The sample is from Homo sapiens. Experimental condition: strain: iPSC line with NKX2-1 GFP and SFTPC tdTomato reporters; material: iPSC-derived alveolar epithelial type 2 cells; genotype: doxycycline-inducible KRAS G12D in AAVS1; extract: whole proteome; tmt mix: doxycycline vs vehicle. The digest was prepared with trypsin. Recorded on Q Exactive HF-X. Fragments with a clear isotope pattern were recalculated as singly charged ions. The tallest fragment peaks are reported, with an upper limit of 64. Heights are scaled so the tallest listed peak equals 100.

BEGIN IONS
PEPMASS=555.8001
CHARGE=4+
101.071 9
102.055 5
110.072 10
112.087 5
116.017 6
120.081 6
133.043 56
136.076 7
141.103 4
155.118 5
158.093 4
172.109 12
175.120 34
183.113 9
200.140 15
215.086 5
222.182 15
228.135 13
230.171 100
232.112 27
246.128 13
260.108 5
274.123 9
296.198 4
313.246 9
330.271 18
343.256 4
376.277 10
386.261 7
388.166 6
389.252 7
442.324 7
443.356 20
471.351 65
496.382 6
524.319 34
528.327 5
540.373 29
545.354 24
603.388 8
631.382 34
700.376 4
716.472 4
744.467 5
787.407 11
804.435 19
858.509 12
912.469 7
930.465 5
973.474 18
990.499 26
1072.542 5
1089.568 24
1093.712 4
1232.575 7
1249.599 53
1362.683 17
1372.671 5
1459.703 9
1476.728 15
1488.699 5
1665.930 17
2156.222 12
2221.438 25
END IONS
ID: [TMT6plex]-KLC[Carbamidomethyl]LNIC[Carbamidomethyl]VGESGDRLTR 98%
PTMs: a TMT 6/10/11-plex tag on the N-terminus, carbamidomethylation on C3 and carbamidomethylation on C7
Elemental formula: C89[13C]4H163N28[15N]O29S2
Bond coverage: 11 of 16
Organism: Homo sapiens
Observed mass: 2219.171 Da
Order not fixed by the main ion series: K1-L2, G9-E10, S11-D13, L15-T16
Peak assignments: {"imm. E": 102.055, "imm. R-NH3": 112.087, "imm. C(cam)": 133.043, "y1-NH3": 158.093, "y1": 175.120, "internal LN-CO": 200.140, "internal LN": 228.135, "tag ion": 230.171, "internal C[Carbamidomethyl]V-CO": 232.112, "internal LC[Carbamidomethyl]-CO": 246.128, "internal C[Carbamidomethyl]V": 260.108, "internal LC[Carbamidomethyl]": 274.123, "a1": 330.271, "internal C[Carbamidomethyl]LN": 388.166, "y3": 389.252, "a2": 443.356, "b2": 471.351, "y4-NH3": 528.327, "y4": 545.354, "a3": 603.388, "b3": 631.382, "y6-NH3": 700.376, "a4": 716.472, "b4": 744.467, "y7-NH3": 787.407, "y7": 804.435, "b5": 858.509, "y9-NH3": 973.474, "y9": 990.499, "y10-NH3": 1072.542, "y10": 1089.568, "y11-NH3": 1232.575, "y11": 1249.599, "y12": 1362.683, "y13-NH3": 1459.703, "y13": 1476.728}